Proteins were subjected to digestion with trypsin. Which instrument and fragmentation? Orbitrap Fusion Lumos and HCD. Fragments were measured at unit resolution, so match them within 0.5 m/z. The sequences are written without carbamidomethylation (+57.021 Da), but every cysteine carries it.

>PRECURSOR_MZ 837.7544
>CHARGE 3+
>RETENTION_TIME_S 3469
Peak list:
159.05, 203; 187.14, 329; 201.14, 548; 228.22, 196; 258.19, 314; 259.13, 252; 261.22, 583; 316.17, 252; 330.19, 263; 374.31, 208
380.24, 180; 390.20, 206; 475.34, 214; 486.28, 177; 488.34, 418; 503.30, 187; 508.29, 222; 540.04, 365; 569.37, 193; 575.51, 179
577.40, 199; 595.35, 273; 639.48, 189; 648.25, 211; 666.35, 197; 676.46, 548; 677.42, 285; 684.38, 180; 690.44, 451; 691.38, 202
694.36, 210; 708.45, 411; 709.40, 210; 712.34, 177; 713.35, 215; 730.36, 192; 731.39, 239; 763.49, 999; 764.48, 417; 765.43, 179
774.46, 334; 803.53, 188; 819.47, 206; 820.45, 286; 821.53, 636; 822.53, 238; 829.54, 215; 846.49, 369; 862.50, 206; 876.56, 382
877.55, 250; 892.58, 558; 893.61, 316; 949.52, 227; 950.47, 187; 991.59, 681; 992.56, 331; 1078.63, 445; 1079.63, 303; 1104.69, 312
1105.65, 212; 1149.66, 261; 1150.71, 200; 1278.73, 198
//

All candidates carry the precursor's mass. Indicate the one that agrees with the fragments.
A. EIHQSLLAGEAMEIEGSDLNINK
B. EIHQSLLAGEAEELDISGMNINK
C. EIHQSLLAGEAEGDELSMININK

B. b and y ions that find a matching peak: 17 for A, 23 for B and 20 for C.

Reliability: confident
Interpreted peaks:
ion	m/z
y2+	261.22
y3+	374.31
b3+	380.24
b9++	475.34
y4+	488.34
b4+	508.29
b10++	540.04
b11++	575.51
b5-H2O+	577.40
b5+	595.35
y6+	676.46
y6+ 13C	677.42
b6-H2O+	690.44
b6+	708.45
b6+ 13C	709.40
y7+	763.49
y7+ 13C	764.48
b7-H2O+	803.53
b7+	821.53
b7+ 13C	822.53
y8+	876.56
y8+ 13C	877.55
b8+	892.58
b8+ 13C	893.61
b9+	949.52
y9+	991.59
y9+ 13C	992.56
b10+	1078.63
b10+ 13C	1079.63
y10+	1104.69
y10+ 13C	1105.65
b11+	1149.66
b11+ 13C	1150.71
b12+	1278.73